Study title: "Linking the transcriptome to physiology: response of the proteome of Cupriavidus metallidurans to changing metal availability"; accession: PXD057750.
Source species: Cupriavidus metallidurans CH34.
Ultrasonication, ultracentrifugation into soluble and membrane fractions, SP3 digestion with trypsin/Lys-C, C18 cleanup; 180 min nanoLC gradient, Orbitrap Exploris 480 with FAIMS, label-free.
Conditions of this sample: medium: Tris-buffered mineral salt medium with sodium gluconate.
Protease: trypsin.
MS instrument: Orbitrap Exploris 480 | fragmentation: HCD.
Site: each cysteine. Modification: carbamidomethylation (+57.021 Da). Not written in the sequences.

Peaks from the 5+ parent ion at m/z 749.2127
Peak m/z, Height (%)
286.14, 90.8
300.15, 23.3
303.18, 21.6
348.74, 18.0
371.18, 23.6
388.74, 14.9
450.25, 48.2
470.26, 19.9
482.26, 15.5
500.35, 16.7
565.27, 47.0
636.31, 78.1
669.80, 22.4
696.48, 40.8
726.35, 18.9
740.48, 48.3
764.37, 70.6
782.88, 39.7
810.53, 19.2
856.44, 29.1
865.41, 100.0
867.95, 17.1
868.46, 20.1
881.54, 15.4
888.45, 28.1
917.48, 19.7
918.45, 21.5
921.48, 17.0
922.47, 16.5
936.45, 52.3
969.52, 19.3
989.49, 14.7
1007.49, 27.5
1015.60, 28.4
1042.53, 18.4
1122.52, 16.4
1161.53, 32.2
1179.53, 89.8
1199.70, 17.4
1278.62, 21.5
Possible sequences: {"KPDAGEPADRDADILPLGGAALHPGLDVVANPVLLVR": "90%"}
Modifications: none
Calculated mass: 3741.0214 Da
Precursor error: +1.5 ppm
Explained intensity: 27%
Bond coverage: 9 of 36
Organism: Cupriavidus metallidurans
Peak assignments:
m/z 300.15: internal ADI
m/z 348.74: y6(2+)
m/z 482.26: internal PGLDV
m/z 500.35: y4
m/z 669.80: b13(2+)
m/z 696.48: y6
m/z 726.35: b14(2+)
m/z 782.88: b15(2+)
m/z 810.53: y7
m/z 881.54: y8
m/z 888.45: b27(3+)
m/z 921.48: b28(3+)
m/z 936.45: b19-NH3(2+)
m/z 1007.49: b21-NH3(2+)
Another precursor seems to contribute: VDALAGTLDLVGDAATQADFAGR (3+), giving b3 286.14, y3 303.18, y4 450.25, b5 470.26, y5 565.27, y6 636.31, y7 764.37, b9 856.44, y8 865.41, b10 969.52, y11 1122.52, y12 1179.53, y13 1278.62